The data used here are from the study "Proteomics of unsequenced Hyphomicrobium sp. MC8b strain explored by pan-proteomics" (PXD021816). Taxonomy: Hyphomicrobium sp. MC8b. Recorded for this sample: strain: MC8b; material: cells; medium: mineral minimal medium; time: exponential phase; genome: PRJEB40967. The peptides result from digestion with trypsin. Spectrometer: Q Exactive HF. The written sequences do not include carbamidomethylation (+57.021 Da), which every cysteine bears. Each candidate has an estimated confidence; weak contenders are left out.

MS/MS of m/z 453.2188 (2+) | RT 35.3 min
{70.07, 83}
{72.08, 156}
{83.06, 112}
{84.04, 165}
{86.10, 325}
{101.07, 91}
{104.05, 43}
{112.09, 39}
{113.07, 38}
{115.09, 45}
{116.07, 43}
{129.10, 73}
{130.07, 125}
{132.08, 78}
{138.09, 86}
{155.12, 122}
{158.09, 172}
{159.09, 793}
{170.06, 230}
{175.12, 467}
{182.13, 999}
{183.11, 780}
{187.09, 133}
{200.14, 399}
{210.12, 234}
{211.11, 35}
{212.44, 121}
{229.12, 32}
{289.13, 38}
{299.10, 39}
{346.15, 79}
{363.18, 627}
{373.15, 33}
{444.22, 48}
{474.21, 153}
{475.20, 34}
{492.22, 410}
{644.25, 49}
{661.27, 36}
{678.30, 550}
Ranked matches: {"QVWEGMR": 0.99}
Molecular formula: C39H60N12O11S
Theoretical neutral mass: 904.4225 Da
Error: +0.6 ppm
Share of listed intensity explained: 57%
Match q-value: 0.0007
From protein: 3-oxoacyl-[acyl-carrier-protein] reductase /acetoacetyl-CoA reductase (SAMN04488557_2761, A0A1I7NQ42)
Location: 116-122
Order taken from the database: Q1-V2, G5-M6
Peak annotations: 159.09 imm(W) | 363.18 y3 | 678.30 y5 | 175.12 y1 | 492.22 y4 | 200.14 a2 | 210.12 b2-H2O | 158.09 y1-NH3 | 84.04 imm(E-H2O) | 72.08 imm(V) | 474.21 y4-H2O | 101.07 a1 | 346.15 y3-NH3 | 444.22 precursor-H2O++ | 104.05 imm(M) | 112.09 imm(R-NH3) | 289.13 y2-NH3 | 661.27 y5-NH3 | 211.11 b2-NH3 | 475.20 y4-NH3 | 373.15 int(WEG)